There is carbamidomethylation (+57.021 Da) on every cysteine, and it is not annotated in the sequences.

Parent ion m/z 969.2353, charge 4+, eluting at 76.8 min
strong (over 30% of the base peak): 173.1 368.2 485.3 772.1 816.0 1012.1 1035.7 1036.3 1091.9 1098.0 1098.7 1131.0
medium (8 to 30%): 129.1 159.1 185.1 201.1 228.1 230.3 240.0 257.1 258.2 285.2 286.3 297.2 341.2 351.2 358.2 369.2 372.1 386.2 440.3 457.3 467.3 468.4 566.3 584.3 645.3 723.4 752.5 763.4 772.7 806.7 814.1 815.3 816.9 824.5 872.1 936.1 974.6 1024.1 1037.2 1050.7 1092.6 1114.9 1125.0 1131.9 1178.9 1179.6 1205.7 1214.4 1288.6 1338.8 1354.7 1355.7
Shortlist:
1. SLGGAVVWANDETFAEKENLISPGPSQYRPATFGHK (90%)
Modifications: none
Error: -0.0 ppm
Explained intensity: 51%
Cleavages seen: 12 of 35
Organism: Mycolicibacterium smegmatis
Residues the ladder does not order: S1-L2, G4-A5, N10-F14, A15-L20, I21-S22, G24-F33, G34-K36
Ions assigned: 341.2 y3, 723.4 y13²⁺, 772.1 y14²⁺, 872.1 y16²⁺, 1214.4 y22²⁺, 1012.1 y27³⁺, 1035.7 y28³⁺, 1098.0 y29³⁺, 1131.0 y30³⁺, 201.1 b2, 258.2 b3, 386.2 b5, 485.3 b6, 584.3 b7, 129.1 y1-H2O, 297.2 b4-H2O, 368.2 b5-H2O, 467.3 b6-H2O, 566.3 b7-H2O, 752.5 b8-H2O, 173.1 a2, 230.3 a3, 358.2 a5, 457.3 y8²⁺ or a6, 1178.9 y21²⁺ or b33³⁺, 159.1 imm W, 369.2 b5-H2O iso1, 468.4 b6-H2O iso1

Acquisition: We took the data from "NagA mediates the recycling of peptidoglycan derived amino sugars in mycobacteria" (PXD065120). The analysed material came from Mycolicibacterium smegmatis. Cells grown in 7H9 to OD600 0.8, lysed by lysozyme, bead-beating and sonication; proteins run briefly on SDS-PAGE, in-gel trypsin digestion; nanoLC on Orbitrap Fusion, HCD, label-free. The sample: material: whole cells; medium: Middlebrook 7H9; time: mid-exponential phase (OD600 0.8); genotype: nagA deletion mutant. Digestion: trypsin. Spectrometer: Orbitrap Fusion. Fragment masses are of low resolution, good to about 0.5 m/z.